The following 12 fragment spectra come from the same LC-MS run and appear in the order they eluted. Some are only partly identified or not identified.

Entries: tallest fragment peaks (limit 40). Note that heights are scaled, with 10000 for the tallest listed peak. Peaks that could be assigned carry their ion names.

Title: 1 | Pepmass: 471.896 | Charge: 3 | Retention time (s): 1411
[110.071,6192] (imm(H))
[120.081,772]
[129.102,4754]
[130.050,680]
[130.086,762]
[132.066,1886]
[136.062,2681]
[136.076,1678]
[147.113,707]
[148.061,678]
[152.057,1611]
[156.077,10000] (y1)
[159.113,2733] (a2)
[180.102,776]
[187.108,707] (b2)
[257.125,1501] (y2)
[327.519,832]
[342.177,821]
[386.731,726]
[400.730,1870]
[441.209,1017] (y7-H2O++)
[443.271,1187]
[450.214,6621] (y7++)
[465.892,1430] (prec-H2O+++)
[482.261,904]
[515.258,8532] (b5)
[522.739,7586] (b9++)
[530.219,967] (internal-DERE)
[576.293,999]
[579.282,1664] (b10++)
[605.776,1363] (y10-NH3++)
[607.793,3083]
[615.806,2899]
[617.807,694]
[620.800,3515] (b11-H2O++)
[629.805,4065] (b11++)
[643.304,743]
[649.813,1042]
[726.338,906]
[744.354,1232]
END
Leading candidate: SVGRDEREDITH (confidence 90%)
PTMs: none; Calculated monoisotopic mass: 1412.6644 Da; Source protein: Protein-glutamine gamma-glutamyltransferase 2 (TGM2, P21980)

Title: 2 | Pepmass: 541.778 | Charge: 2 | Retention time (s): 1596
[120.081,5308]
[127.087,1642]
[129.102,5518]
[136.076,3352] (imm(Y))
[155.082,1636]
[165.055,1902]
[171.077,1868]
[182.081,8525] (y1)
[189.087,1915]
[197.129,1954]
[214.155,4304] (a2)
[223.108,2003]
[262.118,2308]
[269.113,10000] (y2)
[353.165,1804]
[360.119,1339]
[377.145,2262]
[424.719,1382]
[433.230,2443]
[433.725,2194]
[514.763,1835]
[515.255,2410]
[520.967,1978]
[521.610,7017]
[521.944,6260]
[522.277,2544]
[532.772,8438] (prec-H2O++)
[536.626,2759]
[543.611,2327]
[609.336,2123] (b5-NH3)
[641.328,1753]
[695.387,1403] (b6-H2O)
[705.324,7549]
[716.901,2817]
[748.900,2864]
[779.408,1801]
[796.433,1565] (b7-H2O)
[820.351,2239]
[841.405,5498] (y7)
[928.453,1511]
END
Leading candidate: QIKQQSTSY (confidence 90%)
PTMs: none; Calculated monoisotopic mass: 1081.5404 Da; Source protein: Thyroid receptor-interacting protein 11 (TRIP11, Q15643)

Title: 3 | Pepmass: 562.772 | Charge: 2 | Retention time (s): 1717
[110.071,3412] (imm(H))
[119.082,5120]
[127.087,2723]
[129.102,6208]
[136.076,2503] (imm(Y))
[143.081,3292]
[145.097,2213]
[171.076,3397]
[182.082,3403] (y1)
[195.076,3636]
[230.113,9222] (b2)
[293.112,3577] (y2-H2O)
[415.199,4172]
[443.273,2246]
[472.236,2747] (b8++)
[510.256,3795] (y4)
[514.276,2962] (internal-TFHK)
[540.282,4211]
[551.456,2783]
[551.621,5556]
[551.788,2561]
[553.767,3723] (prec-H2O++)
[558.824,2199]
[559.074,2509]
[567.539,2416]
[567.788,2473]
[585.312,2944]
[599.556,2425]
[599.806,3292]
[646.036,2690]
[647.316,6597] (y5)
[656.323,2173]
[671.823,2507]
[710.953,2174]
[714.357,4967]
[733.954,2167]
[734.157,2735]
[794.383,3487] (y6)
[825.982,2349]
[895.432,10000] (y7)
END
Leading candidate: TQTFHKAEY (confidence 99%)
PTMs: none; Calculated monoisotopic mass: 1123.5298 Da; Source protein: Plasma kallikrein (KLKB1, P03952)

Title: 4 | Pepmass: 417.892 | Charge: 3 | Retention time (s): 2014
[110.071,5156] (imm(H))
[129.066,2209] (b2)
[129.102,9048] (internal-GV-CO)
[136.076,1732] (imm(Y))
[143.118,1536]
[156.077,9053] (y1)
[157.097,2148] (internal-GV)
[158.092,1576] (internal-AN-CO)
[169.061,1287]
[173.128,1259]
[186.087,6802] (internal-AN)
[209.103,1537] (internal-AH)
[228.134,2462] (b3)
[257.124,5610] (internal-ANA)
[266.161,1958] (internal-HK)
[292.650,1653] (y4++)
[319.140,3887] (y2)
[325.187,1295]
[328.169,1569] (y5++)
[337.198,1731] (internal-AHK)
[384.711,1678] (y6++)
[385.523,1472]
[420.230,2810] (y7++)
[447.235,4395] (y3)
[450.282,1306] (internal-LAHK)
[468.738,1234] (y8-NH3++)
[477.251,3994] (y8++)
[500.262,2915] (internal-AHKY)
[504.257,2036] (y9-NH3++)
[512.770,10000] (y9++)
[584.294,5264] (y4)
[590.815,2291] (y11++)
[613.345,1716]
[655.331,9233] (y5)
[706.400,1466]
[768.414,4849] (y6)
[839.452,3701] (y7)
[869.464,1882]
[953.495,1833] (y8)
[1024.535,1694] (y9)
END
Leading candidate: AGVANALAHKYH (confidence 99%)
PTMs: none; Calculated monoisotopic mass: 1250.6520 Da

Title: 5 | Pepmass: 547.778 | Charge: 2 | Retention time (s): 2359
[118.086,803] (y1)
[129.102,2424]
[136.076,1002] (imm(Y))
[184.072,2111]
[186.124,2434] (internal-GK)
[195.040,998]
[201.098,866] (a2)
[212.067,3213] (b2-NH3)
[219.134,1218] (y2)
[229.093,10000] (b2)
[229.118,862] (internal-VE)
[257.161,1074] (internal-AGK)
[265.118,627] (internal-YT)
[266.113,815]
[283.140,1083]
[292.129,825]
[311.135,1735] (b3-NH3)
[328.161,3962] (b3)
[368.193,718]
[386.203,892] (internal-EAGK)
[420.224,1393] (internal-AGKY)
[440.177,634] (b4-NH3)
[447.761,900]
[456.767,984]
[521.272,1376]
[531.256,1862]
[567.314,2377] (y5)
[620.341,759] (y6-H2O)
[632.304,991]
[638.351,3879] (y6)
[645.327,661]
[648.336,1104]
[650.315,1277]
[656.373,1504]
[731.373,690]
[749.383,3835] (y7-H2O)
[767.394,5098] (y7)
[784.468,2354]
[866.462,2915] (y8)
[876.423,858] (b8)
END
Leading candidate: NNVEAGKYTV (confidence 99%)
PTMs: none; Calculated monoisotopic mass: 1093.5404 Da; Source protein: Hydroxymethylglutaryl-CoA synthase, mitochondrial (HMGCS2, P54868)

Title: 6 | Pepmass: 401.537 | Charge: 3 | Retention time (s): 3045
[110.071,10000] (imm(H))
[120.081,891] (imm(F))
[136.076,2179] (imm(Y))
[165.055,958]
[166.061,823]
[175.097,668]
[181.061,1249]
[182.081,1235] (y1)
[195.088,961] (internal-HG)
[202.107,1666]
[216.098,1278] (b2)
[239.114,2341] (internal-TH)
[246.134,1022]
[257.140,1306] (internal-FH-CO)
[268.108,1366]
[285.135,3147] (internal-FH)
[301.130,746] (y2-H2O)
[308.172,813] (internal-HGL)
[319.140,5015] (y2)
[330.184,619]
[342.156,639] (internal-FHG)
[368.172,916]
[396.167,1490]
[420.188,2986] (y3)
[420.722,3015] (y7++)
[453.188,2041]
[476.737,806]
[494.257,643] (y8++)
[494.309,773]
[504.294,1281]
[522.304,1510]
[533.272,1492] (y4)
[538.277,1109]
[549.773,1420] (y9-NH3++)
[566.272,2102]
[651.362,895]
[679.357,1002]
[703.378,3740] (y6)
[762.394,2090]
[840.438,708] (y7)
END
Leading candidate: SQFHGLITHY (confidence 99%)
PTMs: none; Calculated monoisotopic mass: 1201.5880 Da; Source protein: Kinesin-associated protein 3 (KIFAP3, Q92845)

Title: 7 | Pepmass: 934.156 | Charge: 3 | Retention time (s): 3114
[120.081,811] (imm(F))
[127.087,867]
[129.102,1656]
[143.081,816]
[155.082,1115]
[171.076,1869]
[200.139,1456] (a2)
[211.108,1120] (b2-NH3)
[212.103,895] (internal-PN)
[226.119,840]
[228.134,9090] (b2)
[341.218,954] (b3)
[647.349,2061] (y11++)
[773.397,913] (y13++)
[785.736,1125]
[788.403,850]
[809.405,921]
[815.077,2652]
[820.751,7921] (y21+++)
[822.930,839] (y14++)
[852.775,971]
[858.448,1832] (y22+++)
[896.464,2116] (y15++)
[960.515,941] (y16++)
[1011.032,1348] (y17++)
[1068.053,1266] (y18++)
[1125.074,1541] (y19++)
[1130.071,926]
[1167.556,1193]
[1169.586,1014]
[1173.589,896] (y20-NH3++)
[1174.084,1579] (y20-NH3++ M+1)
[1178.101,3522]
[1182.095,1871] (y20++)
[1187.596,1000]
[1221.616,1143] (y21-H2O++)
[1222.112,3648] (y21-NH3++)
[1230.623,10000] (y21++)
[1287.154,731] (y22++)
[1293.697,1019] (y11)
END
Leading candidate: INLPNNNTKFVHDNYVIRRTAVDS (confidence 90%)
PTMs: none; Calculated monoisotopic mass: 2799.4416 Da; Source protein: Carbamoyl-phosphate synthase [ammonia], mitochondrial (CPS1, P31327)

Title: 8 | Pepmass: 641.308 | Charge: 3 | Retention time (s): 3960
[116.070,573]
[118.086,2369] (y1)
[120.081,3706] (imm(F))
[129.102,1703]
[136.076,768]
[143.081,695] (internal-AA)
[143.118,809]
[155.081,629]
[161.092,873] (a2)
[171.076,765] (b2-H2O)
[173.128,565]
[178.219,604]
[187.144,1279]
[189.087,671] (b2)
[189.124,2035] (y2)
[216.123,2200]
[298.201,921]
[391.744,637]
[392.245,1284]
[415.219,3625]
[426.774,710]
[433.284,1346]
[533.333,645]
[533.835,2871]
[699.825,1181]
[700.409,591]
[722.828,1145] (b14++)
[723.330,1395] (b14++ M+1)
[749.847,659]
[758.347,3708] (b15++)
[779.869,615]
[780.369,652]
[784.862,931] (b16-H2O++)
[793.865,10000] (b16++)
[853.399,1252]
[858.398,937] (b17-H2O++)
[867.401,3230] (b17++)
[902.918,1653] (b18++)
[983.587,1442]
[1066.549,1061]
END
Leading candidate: STSETMGHSADRLAAAFAV (confidence 90%)
PTMs: none; Calculated monoisotopic mass: 1920.9000 Da; Source protein: Trifunctional enzyme subunit beta, mitochondrial (HADHB, P55084)

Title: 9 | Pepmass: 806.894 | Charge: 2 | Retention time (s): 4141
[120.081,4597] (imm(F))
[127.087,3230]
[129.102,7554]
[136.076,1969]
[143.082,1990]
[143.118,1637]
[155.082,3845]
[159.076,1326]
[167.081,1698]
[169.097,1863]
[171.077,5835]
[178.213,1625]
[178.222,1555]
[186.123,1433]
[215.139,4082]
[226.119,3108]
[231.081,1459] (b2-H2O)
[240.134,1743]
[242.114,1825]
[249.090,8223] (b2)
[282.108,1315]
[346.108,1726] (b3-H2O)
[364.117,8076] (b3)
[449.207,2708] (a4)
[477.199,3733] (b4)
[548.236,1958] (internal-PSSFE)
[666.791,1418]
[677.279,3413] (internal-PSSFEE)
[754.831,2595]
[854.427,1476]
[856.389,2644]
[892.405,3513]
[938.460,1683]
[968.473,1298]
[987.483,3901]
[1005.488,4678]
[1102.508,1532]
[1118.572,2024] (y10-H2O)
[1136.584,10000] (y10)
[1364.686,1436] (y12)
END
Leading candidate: M[Oxidation]TDLPSSFEEKSII (confidence 60%)

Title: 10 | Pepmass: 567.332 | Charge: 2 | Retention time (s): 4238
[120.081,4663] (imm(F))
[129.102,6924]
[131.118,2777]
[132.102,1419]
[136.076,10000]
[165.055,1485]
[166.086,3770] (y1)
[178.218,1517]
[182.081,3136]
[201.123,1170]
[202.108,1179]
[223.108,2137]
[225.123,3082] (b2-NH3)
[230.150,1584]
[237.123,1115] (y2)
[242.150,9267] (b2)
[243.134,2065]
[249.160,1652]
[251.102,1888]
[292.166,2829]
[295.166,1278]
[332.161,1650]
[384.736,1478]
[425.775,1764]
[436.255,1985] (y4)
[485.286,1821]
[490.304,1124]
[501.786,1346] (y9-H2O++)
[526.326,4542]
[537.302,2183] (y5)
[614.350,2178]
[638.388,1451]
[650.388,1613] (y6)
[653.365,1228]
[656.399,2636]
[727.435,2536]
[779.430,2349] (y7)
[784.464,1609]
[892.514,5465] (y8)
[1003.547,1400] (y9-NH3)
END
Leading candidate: IQIELTKAAF (confidence 99%)
PTMs: none; Calculated monoisotopic mass: 1132.6492 Da; Source protein: WD repeat-containing protein 75 (WDR75, Q8IWA0)

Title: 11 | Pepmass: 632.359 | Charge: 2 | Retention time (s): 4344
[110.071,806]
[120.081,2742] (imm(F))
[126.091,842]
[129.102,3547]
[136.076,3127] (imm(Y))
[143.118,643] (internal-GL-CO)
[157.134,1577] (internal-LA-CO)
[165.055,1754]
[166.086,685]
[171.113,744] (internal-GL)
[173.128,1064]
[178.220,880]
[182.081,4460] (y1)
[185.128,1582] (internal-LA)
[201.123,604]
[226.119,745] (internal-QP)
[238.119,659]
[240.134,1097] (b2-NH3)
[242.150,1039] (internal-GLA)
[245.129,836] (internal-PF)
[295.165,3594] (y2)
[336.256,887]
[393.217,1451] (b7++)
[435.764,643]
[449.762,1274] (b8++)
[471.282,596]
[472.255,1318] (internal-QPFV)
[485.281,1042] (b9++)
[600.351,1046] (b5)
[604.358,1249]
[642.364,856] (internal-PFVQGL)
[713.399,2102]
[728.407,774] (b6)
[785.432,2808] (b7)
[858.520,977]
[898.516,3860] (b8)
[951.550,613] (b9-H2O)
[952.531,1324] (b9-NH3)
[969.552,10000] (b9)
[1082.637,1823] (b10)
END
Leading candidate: KQPFVQGLALY (confidence 99%)
PTMs: none; Calculated monoisotopic mass: 1262.7023 Da; Source protein: Angiotensinogen (AGT, P01019)

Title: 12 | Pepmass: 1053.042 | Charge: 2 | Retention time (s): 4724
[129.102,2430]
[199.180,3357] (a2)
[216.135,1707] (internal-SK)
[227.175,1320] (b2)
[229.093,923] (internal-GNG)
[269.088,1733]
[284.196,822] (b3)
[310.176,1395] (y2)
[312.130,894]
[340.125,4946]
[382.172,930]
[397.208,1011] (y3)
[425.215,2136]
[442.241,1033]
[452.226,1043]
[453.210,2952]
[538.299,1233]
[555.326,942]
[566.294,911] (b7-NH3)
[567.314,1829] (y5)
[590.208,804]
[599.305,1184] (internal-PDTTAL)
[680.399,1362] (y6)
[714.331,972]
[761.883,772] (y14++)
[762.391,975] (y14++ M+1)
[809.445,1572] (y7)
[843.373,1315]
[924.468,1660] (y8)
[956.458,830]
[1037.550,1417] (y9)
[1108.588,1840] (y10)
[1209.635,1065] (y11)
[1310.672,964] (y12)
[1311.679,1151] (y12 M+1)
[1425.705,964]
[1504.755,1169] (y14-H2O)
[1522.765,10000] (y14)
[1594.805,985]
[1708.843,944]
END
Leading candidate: IIGNGGAPDTTALDELGLSKY (confidence 99%)
PTMs: none; Calculated monoisotopic mass: 2104.0688 Da; Source protein: Carbamoyl-phosphate synthase [ammonia], mitochondrial (CPS1, P31327)

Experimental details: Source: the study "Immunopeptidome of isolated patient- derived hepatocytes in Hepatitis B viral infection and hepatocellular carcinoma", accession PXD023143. Sample species: Homo sapiens. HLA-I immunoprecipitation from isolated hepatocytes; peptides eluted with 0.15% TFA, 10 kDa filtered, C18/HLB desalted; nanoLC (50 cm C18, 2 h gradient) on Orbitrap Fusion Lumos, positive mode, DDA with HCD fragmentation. Experimental condition: extract: HLA-I bound peptides (immunoprecipitation). Take into account that no protease digestion was applied to these peptides. Data were collected with HCD fragmentation on Orbitrap Fusion Lumos.